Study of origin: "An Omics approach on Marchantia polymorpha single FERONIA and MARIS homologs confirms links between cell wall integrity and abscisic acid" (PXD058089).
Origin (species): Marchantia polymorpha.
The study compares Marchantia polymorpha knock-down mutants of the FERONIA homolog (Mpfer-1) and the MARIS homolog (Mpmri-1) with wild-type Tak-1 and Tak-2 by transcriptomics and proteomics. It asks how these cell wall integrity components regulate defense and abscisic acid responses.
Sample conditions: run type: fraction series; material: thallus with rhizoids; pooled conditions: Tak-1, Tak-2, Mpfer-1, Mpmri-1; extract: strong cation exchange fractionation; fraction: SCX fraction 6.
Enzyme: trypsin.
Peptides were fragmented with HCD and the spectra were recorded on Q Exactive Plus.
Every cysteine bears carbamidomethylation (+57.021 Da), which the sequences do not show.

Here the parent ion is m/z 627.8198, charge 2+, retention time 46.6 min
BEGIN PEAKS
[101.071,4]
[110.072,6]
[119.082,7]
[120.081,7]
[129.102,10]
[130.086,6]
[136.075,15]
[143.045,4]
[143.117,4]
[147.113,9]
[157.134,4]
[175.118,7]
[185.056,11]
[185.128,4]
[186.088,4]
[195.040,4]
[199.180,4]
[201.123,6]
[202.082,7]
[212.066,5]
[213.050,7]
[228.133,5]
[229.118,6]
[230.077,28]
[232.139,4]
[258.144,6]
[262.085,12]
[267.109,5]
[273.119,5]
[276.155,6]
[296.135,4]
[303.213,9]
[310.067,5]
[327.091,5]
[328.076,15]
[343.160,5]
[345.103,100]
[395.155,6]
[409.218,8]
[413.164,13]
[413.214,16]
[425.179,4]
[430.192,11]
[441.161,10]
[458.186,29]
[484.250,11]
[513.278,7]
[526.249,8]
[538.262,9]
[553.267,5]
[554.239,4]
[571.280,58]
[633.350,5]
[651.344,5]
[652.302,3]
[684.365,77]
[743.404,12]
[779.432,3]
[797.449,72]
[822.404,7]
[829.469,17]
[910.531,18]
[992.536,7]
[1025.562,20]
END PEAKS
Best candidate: DNDLLLSAHEK, probability 0.99
Theoretical neutral mass: 1253.6252 Da
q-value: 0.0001
Order taken from the database: D1-N2, L5-S7
Ions assigned: 147.113 y1 +K; 276.155 y2 +E; 413.214 y3 +H; 484.250 y4 +A; 797.449 y7 +LLS; 910.531 y8 +L; 1025.562 y9 +D; 513.278 y9 2+; 230.077 b2 +DN; 345.103 b3 +D; 458.186 b4 +L; 129.102 y1-H2O; 130.086 y1-NH3; 258.144 y2-H2O; 779.432 y7-H2O; 212.066 b2-H2O; 213.050 b2-NH3; 327.091 b3-H2O; 328.076 b3-NH3; 441.161 b4-NH3; 553.267 b5-H2O; 554.239 b5-NH3; 202.082 a2; 430.192 a4; 201.123 internal LS; 229.118 internal DL; 267.109 internal HE; 296.135 internal SAH; 343.160 internal NDL; 409.218 internal LSAH; 425.179 internal SAHE; 110.072 Imm-H